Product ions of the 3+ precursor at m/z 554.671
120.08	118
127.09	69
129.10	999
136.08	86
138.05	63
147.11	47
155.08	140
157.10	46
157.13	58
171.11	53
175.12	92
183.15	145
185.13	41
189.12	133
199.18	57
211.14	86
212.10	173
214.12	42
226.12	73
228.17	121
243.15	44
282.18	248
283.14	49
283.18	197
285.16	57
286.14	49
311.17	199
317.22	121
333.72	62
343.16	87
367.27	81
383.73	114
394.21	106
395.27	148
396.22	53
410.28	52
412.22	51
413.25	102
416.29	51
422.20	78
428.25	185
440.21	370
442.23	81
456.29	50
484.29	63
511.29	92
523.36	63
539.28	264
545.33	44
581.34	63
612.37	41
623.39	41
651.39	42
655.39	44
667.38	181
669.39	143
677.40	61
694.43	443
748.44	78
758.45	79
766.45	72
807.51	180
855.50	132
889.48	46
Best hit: IGNKPIAIPGGVEVKVA - 99%
Modified residues: none
Share of listed intensity explained: 46%
Bond coverage: 11 of 16
Source protein: Large ribosomal subunit protein uL6 (rplF, A0A0K2G9V7)
Organism: Nitrospira moscoviensis
Measured neutral mass: 1660.991 Da
Specificity: one end was not made by the enzyme
Stretches of unproven order: I1-G2, P5-I6, G10-V12, V16-A17
Peak identities: b2 (171.11) | y2 (189.12) | internal-PGG (212.10) | internal-GGV (214.12) | internal-PIA (282.18) | b3 (285.16) | internal-GVE (286.14) | internal-PGGV (311.17) | y3 (317.22) | internal-GGVE (343.16) | internal-PIAI (395.27) | b4-17 (396.22) | internal-KPIA (410.28) | b4 (413.25) | y4 (416.29) | y9^2+ (428.25) | internal-PGGVE (440.21) | internal-PGGVEV (539.28) | y5 (545.33) | b6 (623.39) | b7-17 (677.40) | b7 (694.43) | y8 (758.45) | y16-17^2+ (766.45) | b8 (807.51) | y9 (855.50)

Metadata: The sample is from Nitrospira moscoviensis. Recorded for this sample: strain: M-1; genome: NZ_CP011801.1; material: cells; medium: NOB mineral salts medium with nitrite; setting: membrane bioreactor, steady state; extract: membrane protein fraction (DDM solubilised). Cleavage enzyme: trypsin. Note that the instrument was Q Exactive.